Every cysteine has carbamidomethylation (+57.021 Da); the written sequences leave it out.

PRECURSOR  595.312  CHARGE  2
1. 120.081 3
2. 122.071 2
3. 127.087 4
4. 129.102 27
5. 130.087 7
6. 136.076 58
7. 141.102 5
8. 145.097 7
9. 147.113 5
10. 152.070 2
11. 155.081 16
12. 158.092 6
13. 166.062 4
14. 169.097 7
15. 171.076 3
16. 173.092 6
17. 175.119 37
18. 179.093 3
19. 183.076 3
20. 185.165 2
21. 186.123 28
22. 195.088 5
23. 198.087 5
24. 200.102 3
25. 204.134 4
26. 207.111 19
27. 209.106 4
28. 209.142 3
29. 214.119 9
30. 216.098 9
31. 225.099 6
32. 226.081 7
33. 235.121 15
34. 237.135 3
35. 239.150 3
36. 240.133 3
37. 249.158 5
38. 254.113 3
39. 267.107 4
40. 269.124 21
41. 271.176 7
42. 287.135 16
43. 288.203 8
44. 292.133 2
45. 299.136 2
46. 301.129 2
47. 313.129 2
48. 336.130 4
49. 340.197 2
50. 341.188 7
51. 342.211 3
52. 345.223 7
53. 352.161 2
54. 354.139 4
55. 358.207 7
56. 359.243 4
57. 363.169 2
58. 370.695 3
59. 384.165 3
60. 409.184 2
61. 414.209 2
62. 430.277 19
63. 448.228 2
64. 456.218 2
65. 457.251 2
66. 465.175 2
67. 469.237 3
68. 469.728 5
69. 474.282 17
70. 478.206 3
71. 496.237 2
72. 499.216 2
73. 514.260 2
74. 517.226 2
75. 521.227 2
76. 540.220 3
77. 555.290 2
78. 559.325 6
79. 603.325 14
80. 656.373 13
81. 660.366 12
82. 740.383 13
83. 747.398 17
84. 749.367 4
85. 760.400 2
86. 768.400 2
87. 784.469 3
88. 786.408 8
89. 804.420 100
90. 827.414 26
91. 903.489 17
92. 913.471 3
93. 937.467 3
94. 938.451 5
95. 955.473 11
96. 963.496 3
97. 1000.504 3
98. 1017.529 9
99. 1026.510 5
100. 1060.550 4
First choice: ATNVGSTEAALR, 99%
Formula: C48H84N16O19 | Share of listed intensity explained: 39% | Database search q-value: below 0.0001 | From protein: UDP-N-acetylmuramoylalanine--D-glutamate ligase (murD, B4F113) | Residues: 319-330 | Protein's organism: Proteus mirabilis | Measured neutral mass: 1188.609 Da
Assigned peaks: y1 (175.119), y2 (288.203), y3 (359.243), y4 (430.277), y5 (559.325), y6 (660.366), y7 (747.398), y8 (804.420), y9 (903.489), y10 (1017.529), b2 (173.092), b3 (287.135), y1-NH3 (158.092), y2-NH3 (271.176), y3-NH3 (342.211), y8-H2O (786.408), y10-NH3 (1000.504), b2-H2O (155.081), b3-H2O (269.124), a2 (145.097)
Apparently also in the isolation window: YAQSHEWIR [z=2] - b3 (363.169), y3 (474.282), y4 (603.325), y5 (740.383), y6 (827.414), y7 (955.473), y8 (1026.510)

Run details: Organisms in this study: Candida albicans and Proteus mirabilis HI4320. The study asks why coinfection of enterocytes with Candida albicans and Proteus mirabilis causes more host cell damage than either microbe alone. For proteomics, P. mirabilis was grown in plain cell culture medium (KBM) or in Candida-conditioned KBM (CCM) for 5 h. Bacterial pellets (proteome) and supernatants (secretome) were analysed to compare hemolysin HpmA abundance. Sample details: strain: HI4320; medium: KBM cell culture medium; treatment: none (unconditioned medium); time: 5 h. Protein digestion was performed with trypsin. Source instrument: Q Exactive HF.